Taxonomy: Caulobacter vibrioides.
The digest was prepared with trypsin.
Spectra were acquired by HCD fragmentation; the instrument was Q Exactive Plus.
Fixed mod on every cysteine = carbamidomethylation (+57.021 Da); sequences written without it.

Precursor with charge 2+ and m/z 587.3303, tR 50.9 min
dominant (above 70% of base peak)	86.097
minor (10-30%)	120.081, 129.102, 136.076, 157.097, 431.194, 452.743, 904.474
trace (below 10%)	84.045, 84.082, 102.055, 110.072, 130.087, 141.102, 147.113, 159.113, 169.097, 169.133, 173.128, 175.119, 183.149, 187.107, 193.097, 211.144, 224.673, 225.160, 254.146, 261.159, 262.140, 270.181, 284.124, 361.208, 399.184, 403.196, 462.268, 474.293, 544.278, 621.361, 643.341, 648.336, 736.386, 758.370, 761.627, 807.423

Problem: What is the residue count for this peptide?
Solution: Peptide length = 11 residues.

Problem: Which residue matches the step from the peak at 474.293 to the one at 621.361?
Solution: Spacing 147.068 -> phenylalanine (F), residue mass 147.068.

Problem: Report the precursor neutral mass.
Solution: The value is 1172.646 Da, the product of (m/z − 1.00728) and 2.

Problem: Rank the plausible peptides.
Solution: GVIPADFIVDK
Assignment confidence: confident

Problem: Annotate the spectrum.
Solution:
m/z 86.097: Imm-L/I
m/z 452.743: y8++
m/z 904.474: y8
m/z 120.081: Imm-F
m/z 129.102: a2
m/z 157.097: b2
m/z 431.194: int PADF
m/z 544.278: int PADFI
m/z 284.124: int PAD
m/z 807.423: y7
m/z 84.082: Imm-K-NH3
m/z 147.113: y1
m/z 141.102: int PA-CO
m/z 361.208: y3
m/z 169.097: int PA
m/z 262.140: y2
m/z 736.386: y6
m/z 474.293: y4
m/z 211.144: int IP
m/z 643.341: int PADFIV
m/z 183.149: int IP-CO
m/z 621.361: y5
m/z 270.181: b3
m/z 130.087: y1-NH3
m/z 261.159: int FI

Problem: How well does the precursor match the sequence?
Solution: Theoretical m/z 587.3293; mass error +1.6 ppm.